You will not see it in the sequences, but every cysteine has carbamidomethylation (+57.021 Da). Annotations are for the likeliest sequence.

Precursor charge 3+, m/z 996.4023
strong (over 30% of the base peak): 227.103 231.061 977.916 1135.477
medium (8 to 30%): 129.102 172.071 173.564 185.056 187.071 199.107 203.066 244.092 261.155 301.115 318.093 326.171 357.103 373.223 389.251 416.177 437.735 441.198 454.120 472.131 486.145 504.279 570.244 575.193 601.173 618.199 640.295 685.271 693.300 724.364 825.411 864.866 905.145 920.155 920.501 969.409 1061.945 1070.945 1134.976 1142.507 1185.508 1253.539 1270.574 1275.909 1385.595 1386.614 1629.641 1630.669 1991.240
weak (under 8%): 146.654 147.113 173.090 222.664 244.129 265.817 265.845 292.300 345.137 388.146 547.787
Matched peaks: 147.113 = y1 +K, 261.155 = y2 +N, 389.251 = y3 +K, 504.279 = y4 +D, 724.364 = y6 +GY, 825.411 = y7 +T, 1142.507 = y10 +N[Ammonia-loss]GY, 1270.574 = y11 +Q, 1385.595 = y12 +D, 693.300 = y12^2, 1629.641 = y14 +DE, 864.866 = y15^2 +V, 977.916 = y17^2 +PE, 1070.945 = y19^2 +GE, 1134.976 = y21^2 +GA, 1185.508 = y22^2 +T, 231.061 = b2 +DD, 318.093 = b3 +S, 618.199 = b6 +GNE, 129.102 = y1-H2O, 244.129 = y2-NH3, 1253.539 = y11-NH3, 969.409 = y17-NH3^2, 1061.945 = y19-H2O^2, 357.103 = b4-H2O, 472.131 = b5-NH3, 601.173 = b6-NH3, 203.066 = a2, 172.071 = int. GN, 187.071 = int. GE, 199.107 = int. EP-CO, 227.103 = int. EP, 244.092 = int. NE, 301.115 = int. GNE, 326.171 = int. PEV, 345.137 = int. NET, 388.146 = int. SGNE, 441.198 = int. PEVD, 570.244 = int. PEVDE, 685.271 = int. PEVDED, 1135.477 = y21^2 13C
Plausible peptides:
- DDSGNETGAGEPEVDEDQN[Ammonia-loss]GYTGYDKNK - 55%
- DDSGNETGAGEPEVDEDQ[Ammonia-loss]NGYTGYDKNK - 15%
The doubt is over which residue is modified.

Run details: Protein digestion was performed with trypsin. What were the spectra measured on? Orbitrap Fusion.